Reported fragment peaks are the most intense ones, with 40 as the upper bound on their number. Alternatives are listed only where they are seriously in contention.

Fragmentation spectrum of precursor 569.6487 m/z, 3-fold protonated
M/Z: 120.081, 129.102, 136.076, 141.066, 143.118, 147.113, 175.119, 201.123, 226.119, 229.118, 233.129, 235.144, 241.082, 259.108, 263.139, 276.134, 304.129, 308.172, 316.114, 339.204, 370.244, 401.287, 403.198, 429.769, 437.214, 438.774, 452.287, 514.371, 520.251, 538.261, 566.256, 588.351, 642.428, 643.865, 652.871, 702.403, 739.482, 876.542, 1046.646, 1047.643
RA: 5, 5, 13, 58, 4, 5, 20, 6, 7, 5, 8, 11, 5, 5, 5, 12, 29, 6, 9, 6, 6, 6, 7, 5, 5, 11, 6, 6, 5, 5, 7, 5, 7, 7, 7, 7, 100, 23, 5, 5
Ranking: {"[Carbamyl]-PYVEEGLHPQIIIR": "99%"}
Theoretical neutral mass: 1705.9152 Da | Mass error: +5.3 ppm | Bonds covered: 11 of 13 | Protein match: T-complex protein 1 subunit eta (CCT7, Q99832) | Residues: 110-123
Peak labels:
| m/z | ion |
|---|---|
| 175.119 | y1 |
| 401.287 | y3 |
| 514.371 | y4 |
| 642.428 | y5 |
| 739.482 | y6 |
| 370.244 | y6²⁺ |
| 876.542 | y7 |
| 438.774 | y7²⁺ |
| 1046.646 | y9 |
| 588.351 | y10²⁺ |
| 652.871 | y11²⁺ |
| 702.403 | y12²⁺ |
| 141.066 | b1 |
| 304.129 | b2 |
| 403.198 | b3 |
| 643.865 | y11-H2O²⁺ |
| 276.134 | a2 |
| 201.123 | internal VE-CO |
| 226.119 | internal PQ |
| 229.118 | internal VE |
| 235.144 | internal YV-CO |
| 263.139 | internal YV |
| 308.172 | internal GLH |
| 316.114 | internal EEG |
| 339.204 | internal PQI |
| 437.214 | internal EGLH |
| 452.287 | internal PQII |
| 136.076 | Y immonium |
| 1047.643 | y9 M+1 |

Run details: The sample was taken from Homo sapiens. Sample details: clinical group: histologically normal; time: fetal; material: brain; extract: basic reversed-phase peptide fractionation; method: basic reversed-phase fractionation, LTQ Orbitrap Elite; fraction: 12. Protease used: trypsin. Fragmentation technique: HCD.